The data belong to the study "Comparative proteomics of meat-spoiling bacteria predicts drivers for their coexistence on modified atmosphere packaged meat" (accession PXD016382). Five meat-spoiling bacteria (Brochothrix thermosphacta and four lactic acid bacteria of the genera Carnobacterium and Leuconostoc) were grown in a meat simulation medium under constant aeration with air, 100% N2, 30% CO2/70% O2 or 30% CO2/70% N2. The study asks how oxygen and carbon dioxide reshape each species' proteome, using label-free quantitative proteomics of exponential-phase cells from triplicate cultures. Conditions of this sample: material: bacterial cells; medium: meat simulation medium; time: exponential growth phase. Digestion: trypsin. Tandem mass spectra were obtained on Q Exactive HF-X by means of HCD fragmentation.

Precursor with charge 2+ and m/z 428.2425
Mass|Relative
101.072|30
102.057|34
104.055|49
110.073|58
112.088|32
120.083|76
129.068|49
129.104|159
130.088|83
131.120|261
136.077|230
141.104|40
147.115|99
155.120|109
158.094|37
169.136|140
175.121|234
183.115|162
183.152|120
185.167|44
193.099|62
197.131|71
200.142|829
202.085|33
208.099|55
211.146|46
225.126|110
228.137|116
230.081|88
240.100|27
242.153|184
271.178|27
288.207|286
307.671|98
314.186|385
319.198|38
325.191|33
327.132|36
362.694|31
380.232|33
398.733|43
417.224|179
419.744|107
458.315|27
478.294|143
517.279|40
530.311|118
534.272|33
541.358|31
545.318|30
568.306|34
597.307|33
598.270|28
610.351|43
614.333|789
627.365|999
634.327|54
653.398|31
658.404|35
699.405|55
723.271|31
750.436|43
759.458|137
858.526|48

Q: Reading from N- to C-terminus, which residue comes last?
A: R, that is, arginine.

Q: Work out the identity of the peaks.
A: 614.333 is y5, 288.207 is y2, 175.121 is y1, 242.153 is b2, 225.126 is b2-NH3, 307.671 is y5++, 517.279 is y4, 158.094 is y1-NH3, 327.132 is PND internal, 597.307 is y5-NH3, 112.088 is imm(R-NH3), 362.694 is y6-H2O++, 101.072 is imm(Q), 271.178 is y2-NH3

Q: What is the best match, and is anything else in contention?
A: LQPNDLR (95%)

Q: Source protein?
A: Uncharacterized protein (KII88_02275, A0AB35FXS3, Leuconostoc gelidum), residues 5 to 11; the same sequence is also encoded elsewhere (other genes: 1).

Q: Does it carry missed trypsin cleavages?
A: No missed sites.

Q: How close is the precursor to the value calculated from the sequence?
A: Theory gives m/z 428.2378; the error is then +11.0 ppm.